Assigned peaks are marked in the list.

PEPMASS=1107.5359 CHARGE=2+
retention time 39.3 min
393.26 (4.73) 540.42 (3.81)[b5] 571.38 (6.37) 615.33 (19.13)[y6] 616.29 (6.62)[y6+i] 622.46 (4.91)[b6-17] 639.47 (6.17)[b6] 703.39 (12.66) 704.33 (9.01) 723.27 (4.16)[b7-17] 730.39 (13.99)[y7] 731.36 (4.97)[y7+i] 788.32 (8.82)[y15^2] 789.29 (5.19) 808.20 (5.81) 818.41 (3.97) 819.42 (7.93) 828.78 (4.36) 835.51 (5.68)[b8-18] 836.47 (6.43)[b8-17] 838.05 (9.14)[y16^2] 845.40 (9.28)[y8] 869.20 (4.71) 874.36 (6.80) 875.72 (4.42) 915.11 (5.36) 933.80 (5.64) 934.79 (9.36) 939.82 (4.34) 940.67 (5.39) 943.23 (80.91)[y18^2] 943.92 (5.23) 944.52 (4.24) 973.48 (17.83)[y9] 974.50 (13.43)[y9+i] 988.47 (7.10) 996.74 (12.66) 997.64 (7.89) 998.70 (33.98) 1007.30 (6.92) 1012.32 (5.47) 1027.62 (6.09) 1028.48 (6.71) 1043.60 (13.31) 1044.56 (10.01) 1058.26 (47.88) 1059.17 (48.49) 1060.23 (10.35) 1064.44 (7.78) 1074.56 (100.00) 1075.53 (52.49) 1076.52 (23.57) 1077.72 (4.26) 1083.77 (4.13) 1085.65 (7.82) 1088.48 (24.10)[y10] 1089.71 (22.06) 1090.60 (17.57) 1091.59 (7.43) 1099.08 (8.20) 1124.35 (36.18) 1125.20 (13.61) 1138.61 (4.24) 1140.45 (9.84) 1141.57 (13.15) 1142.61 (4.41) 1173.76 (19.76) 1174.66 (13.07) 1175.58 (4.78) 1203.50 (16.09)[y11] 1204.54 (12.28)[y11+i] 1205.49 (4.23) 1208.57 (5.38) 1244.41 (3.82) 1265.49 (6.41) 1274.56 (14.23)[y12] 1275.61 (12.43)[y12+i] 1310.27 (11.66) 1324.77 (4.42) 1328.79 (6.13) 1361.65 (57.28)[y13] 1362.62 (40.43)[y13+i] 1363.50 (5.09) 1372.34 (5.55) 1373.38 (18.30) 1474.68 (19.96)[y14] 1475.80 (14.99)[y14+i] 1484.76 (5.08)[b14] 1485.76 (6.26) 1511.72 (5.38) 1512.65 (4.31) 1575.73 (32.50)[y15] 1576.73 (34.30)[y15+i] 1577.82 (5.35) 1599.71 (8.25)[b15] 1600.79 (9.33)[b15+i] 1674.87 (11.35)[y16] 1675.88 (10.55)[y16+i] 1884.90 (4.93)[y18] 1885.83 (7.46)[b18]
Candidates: {"SNQPIVTISADDKDDTANGPR": 0.99}
Mods: none; Chemical formula: C90H148N28O37; Monoisotopic mass: 2213.0560 Da; Explained intensity: 41%; Cleavages seen: 13 of 20; Protein's organism: Homo sapiens

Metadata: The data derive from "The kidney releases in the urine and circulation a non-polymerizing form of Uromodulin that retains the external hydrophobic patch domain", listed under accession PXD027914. The material is from Homo sapiens. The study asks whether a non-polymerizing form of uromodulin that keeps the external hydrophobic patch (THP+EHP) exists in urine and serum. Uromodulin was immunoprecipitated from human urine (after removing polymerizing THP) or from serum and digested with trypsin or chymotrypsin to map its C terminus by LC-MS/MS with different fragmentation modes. Digest: chymotrypsin. Fragmentation | CID. The fragment scans are low resolution (about ±0.5 m/z).